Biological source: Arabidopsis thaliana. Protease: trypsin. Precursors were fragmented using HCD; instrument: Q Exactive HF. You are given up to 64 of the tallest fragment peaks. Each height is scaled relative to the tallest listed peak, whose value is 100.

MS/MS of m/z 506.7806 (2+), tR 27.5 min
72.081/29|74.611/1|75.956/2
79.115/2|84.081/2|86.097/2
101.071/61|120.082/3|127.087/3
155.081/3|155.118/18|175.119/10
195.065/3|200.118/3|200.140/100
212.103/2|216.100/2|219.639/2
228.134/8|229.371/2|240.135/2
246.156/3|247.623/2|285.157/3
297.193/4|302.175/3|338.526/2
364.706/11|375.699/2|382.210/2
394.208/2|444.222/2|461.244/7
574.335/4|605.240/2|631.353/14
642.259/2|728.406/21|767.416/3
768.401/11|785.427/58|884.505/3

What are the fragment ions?
72.081 = V immonium, 86.097 = L/I immonium, 101.071 = a_1, 127.087 = int(GP-28), 155.081 = int(GP), 175.119 = y_1, 200.140 = a_2, 212.103 = int(GPG), 216.100 = int(NT), 228.134 = b_2, 246.156 = y_2, 285.157 = b_3, 364.706 = y_7^2, 382.210 = b_4, 444.222 = y_4-17, 461.244 = y_4, 574.335 = y_5, 631.353 = y_6, 728.406 = y_7, 767.416 = b_8, 768.401 = y_8-17, 785.427 = y_8, 884.505 = y_9

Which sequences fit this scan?
1) [Carbamidomethyl]-AVGPGLNTAR 0.85
2) something else 0.15

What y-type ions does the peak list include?
y1, y2, y4, y5, y6, y7, y8 and y9.

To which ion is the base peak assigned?
The peak at m/z 200.140 is assigned to a_2, which represents the first 2 residues (AV), charge 1+, minus CO.

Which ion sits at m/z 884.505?
Peak at m/z 884.505, assigned y_9: the last 9 residues (VGPGLNTAR), charge 1+.

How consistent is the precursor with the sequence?
Theoretical m/z 506.7803; mass error +0.5 ppm.